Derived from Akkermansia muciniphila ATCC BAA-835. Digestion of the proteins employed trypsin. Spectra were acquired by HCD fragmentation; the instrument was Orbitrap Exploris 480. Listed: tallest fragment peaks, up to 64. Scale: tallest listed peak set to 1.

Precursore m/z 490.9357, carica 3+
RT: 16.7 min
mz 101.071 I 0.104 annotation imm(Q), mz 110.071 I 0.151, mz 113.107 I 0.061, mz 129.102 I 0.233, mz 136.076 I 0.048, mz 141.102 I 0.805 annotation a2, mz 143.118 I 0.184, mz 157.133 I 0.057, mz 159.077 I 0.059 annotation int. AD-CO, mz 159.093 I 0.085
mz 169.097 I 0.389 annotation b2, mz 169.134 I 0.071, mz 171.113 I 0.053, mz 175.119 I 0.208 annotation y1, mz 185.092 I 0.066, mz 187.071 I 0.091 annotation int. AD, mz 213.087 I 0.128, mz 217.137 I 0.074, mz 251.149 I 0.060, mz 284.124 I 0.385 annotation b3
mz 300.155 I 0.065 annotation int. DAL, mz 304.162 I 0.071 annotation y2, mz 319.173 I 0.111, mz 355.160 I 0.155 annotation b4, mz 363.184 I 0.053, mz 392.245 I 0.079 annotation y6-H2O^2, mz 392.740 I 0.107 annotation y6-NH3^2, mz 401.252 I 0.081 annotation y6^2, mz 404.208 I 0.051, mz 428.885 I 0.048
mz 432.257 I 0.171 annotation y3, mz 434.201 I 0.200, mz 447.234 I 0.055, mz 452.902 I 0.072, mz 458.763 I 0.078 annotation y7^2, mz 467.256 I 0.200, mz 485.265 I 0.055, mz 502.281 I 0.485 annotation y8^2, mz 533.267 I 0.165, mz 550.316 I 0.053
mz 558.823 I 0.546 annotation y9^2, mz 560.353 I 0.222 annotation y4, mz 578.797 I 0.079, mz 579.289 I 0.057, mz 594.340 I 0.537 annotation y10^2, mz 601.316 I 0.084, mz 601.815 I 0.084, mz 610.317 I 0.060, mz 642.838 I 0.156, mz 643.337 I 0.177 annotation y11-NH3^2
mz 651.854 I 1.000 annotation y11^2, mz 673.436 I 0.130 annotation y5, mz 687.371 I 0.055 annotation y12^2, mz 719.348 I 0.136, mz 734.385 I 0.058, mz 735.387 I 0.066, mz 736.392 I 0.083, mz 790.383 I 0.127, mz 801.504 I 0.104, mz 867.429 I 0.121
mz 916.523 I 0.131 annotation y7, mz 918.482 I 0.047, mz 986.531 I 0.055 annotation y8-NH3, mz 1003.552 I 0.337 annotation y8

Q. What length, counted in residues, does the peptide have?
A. Its length is 13 residues.

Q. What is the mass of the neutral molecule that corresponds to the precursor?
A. It comes to 1469.785 Da, via (m/z − 1.00728) × 3.

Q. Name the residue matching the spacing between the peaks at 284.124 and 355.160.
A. The residue mass of alanine (A) is 71.037, which matches the gap of 71.036.

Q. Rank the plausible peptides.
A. [Delta:H(2)C(2)]-AADALSDQLKKER
Probability correct: 85%

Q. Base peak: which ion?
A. Assignment for m/z 651.854: y11^2, i.e. the last 11 residues (DALSDQLKKER), charge 2+.

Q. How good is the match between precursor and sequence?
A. The m/z calculates to 490.9352, so the error is +1.0 ppm.

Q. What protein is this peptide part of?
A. Thioredoxin domain (Amuc_0147, B2ULU7), residues 203 to 215.